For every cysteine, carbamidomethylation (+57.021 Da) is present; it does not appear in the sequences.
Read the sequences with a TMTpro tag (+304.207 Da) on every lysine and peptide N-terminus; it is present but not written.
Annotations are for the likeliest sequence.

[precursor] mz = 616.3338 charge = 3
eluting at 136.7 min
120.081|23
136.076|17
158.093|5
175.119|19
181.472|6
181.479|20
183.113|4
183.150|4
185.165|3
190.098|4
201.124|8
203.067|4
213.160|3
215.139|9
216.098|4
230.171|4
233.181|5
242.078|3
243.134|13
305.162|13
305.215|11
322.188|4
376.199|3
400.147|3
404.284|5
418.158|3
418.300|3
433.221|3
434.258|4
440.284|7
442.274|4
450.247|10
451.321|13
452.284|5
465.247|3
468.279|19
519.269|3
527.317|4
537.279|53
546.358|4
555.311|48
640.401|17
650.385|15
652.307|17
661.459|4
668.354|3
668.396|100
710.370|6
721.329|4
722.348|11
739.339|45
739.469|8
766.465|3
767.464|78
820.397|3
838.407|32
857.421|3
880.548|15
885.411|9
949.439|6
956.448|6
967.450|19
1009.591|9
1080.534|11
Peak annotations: y1 = 175.119, y2 = 322.188, y4 = 450.247, y5 = 537.279, y6 = 652.307, y7 = 739.339, y8 = 838.407, y9 = 967.450, y10 = 1080.534, b1 = 468.279, b2 = 555.311, b3 = 668.396, b4 = 767.464, b5 = 880.548, b6 = 1009.591, y1-17 = 158.093, y2-17 = 305.162, y3-17 = 376.199, y4-17 = 433.221, y5-18 = 519.269, y7-18 = 721.329, y8-18 = 820.397, y9-18 = 949.439, b3-18 = 650.385, a1 = 440.284, a2 = 527.317, a3 = 640.401, a4 = 739.469, int. SL-18 = 183.113, int. LV-28 = 185.165, int. SL = 201.124, int. SD = 203.067, int. LV = 213.160, int. LE-28 = 215.139, int. SGA = 216.098, int. LE = 243.134, imm. F = 120.081, imm. Y = 136.076, cleaved tag = 305.215
Best candidate: YSLVLEVSDSGAFR (near certain)
Calculated monoisotopic mass: 1845.9797 Da
Precursor error: -0.1 ppm
Share of listed intensity explained: 83%
Bond coverage: 12 of 13
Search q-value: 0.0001
Source protein: Adipocyte plasma membrane-associated protein (Apmap, Q9D7N9)
Protein positions: 360-373
Residues whose order the peaks leave open: G11-A12

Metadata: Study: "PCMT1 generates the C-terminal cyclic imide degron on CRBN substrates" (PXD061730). Organisms in this study: Homo sapiens and Mus musculus. Recorded for this sample: run type: fraction series; material: hippocampus; tmt channels: wild type and Crbn knockout mice (4 each); fraction: 14. Cleaved with trypsin. Mass spectrometer Orbitrap Eclipse, fragmentation HCD.